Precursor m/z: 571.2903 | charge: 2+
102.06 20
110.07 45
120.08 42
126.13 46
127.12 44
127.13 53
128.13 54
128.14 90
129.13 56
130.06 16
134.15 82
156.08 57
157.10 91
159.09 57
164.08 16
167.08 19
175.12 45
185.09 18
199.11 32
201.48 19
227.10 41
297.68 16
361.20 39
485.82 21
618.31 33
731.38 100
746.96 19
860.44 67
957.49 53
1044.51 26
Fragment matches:
  175.12 y1 +R
  361.20 y2 +W
  618.31 y4 +QE
  731.38 y5 +L
  860.44 y6 +E
  957.49 y7 +P
  1044.51 y8 +S
  185.09 b2 +PS
  167.08 b2-18
  157.10 a2
  199.11 int PE-28
  227.10 int PE
  102.06 E immonium
  159.09 W immonium
Leading candidate: PSPELQEWR
Confidence: 0.99
Competing matches: nothing close
Modifications: none
Formula: C51H76N14O16
Precursor error: +8.5 ppm
Matched intensity: 49%
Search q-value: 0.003
Stretches of unproven order: Q6-E7

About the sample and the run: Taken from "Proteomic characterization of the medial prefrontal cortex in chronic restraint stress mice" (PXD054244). The sample was sourced from Mus musculus. The sample: material: medial prefrontal cortex. The protein sample was treated with trypsin for digestion. These spectra were measured on Orbitrap Fusion Lumos.